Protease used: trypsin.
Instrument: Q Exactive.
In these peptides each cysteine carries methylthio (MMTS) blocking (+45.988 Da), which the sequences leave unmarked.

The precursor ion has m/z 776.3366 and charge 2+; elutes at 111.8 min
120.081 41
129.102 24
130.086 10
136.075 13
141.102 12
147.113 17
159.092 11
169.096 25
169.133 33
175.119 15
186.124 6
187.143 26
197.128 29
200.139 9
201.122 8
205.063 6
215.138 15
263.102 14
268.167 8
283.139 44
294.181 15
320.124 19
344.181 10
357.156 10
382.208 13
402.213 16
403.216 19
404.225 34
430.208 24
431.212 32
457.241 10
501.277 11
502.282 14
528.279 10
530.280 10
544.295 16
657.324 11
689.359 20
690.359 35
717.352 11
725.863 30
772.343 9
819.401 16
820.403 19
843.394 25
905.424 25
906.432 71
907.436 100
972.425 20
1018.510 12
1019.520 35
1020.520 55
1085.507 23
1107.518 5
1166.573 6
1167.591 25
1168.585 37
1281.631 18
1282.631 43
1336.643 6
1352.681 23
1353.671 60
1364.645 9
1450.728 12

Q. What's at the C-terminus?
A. Lysine [K].

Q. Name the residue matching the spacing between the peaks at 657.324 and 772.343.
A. The distance between the peaks is 115.019, which fits the residue mass of aspartate (D), 115.027.

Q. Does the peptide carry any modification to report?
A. Yes. The peptide carries the following: oxidation on M4.

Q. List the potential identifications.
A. FDGM[+15.9949]LEADEAYFK - 0.99

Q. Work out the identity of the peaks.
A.
120.081: imm(F)
843.394: y7
129.102: y1-H2O
1085.507: y9
972.425: y8
320.124: b3
147.113: y1
294.181: y2
263.102: b2
136.075: imm(Y)
657.324: y5
528.279: y4
457.241: y3
130.086: y1-NH3
772.343: y6

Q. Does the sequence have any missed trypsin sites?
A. It has none.

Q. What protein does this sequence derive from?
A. Fructose-bisphosphate aldolase (FBA1, P14540), residues 120 to 132.

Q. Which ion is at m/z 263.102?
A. You are looking at b2 at m/z 263.102, which corresponds to the first 2 residues (FD), charge 1+.